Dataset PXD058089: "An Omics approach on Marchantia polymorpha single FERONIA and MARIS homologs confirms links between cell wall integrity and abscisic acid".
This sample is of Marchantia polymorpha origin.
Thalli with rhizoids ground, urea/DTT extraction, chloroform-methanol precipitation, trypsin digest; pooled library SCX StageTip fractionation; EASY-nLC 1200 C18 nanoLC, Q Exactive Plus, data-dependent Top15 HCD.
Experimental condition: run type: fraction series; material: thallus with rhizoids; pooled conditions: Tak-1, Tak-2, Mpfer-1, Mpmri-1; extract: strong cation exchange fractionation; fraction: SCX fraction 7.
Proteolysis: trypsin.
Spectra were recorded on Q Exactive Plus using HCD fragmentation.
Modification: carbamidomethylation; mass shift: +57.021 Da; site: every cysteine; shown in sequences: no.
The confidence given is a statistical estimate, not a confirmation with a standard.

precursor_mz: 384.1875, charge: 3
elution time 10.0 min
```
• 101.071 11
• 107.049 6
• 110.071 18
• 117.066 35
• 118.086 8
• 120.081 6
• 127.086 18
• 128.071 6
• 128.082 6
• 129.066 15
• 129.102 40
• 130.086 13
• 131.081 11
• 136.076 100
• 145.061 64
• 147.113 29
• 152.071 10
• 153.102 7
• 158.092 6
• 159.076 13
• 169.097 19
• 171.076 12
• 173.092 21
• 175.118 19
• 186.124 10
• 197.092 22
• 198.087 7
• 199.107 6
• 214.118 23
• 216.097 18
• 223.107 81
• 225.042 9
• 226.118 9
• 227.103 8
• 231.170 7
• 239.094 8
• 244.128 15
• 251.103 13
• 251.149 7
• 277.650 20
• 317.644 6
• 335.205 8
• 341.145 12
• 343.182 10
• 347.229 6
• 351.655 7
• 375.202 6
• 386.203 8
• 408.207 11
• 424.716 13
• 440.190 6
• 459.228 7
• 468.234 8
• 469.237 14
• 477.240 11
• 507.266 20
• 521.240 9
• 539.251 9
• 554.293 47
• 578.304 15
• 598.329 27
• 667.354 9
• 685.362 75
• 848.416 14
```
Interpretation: SGASYSGGHTVK (99%)
Mods: none
Molecular formula: C48H75N15O18
Theoretical neutral mass: 1149.5415 Da
Mass error: -0.7 ppm
Bond coverage: 7 of 11
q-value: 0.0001
Source protein: Probable glucan 1,3-alpha-glucosidase (AXG93_2139s1020, A0A176WKH6)
Precursor neutral mass: 1149.541 Da
Order not shown by the fragments: S1-G2, G7-H9, T10-V11
Peak labels: y1 (147.113); y3 (347.229); y6 (598.329); y7 (685.362); y7^2+ (343.182); y8^2+ (424.716); y9^2+ (468.234); b2 (145.061); b3 (216.097); y1-H2O (129.102); y1-NH3 (130.086); y7-H2O (667.354); y9-H2O^2+ (459.228); b3-H2O (198.087); a2 (117.066); int GA-CO (101.071); int GA (129.066); int AS-CO (131.081); int AS (159.076); int SY-CO (223.107); int SY (251.103); imm. H (110.071); imm. Y (136.076)